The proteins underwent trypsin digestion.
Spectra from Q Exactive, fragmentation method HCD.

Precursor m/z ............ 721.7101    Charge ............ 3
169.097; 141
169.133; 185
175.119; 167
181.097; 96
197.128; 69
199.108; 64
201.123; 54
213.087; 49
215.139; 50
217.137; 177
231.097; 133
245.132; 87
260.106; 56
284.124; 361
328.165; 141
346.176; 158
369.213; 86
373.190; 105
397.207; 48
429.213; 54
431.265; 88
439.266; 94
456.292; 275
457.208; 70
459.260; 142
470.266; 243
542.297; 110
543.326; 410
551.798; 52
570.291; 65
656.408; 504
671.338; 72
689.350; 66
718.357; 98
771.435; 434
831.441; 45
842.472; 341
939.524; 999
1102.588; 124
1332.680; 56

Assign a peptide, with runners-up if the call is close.
LMQPTFITEYPADISPLAR
Certainty: firm, 99%

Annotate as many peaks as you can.
169.097,internal PA
175.119,y1
181.097,internal PT-H2O
197.128,internal IT-H2O
199.108,internal PT
201.123,internal IS
213.087,internal TE-H2O
215.139,internal IT
217.137,a2
231.097,internal TE
245.132,b2
260.106,internal MQ
284.124,internal PAD
328.165,internal PTF-H2O
346.176,internal PTF
369.213,internal SPLA
373.190,b3
397.207,internal PADI
439.266,y4-NH3
456.292,y4
459.260,internal PTFI
470.266,y9^2+
543.326,y5
551.798,y10^2+
656.408,y6
689.350,internal PTFITE
718.357,b6
771.435,y7
831.441,b7
842.472,y8
939.524,y9
1102.588,y10
1332.680,y12

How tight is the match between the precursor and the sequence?
Calculated m/z: 721.7100; error: +0.1 ppm.